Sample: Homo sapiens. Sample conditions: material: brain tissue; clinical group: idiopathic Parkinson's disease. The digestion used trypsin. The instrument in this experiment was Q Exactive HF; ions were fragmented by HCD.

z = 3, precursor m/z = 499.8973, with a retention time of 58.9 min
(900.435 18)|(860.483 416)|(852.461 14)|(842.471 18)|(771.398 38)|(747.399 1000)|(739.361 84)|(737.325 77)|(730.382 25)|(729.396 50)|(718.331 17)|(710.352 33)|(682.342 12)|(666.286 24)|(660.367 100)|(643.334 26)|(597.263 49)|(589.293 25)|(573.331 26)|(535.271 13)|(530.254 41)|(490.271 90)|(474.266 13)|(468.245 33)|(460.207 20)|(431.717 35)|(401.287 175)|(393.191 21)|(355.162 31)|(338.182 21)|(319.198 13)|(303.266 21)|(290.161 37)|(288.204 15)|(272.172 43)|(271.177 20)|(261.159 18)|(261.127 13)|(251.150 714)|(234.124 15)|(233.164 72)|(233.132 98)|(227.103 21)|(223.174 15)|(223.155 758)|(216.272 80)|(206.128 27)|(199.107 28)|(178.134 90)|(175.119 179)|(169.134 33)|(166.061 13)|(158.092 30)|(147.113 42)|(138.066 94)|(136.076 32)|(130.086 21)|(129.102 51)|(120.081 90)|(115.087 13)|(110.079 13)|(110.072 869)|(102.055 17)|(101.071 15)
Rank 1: RFMGNSSEDALDR 0.90
Molecular formula: C60H96N20O23S; Precursor mass error: +1.5 ppm; Bond coverage: 5 of 12; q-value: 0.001; From protein: Sodium/hydrogen exchanger 6 (SLC9A6, Q92581); Organism: Homo sapiens; Residues whose order the peaks leave open: R1-M3, G4-S7, A10-D12
Ions assigned: y1 = 175.119; F immonium = 120.081; y10+++ = 355.162; y1-NH3 = 158.092; y5 = 589.293; y6 = 718.331; E immonium = 102.055; y4 = 474.266
Probable second peptide in the scan: HLSSGDLLR (2+, m/z 499.28): b2 = 251.150; y2 = 288.204; b3 = 338.182; y3 = 401.287; b6 = 597.263; y6 = 660.367; y7 = 747.399; y8 = 860.483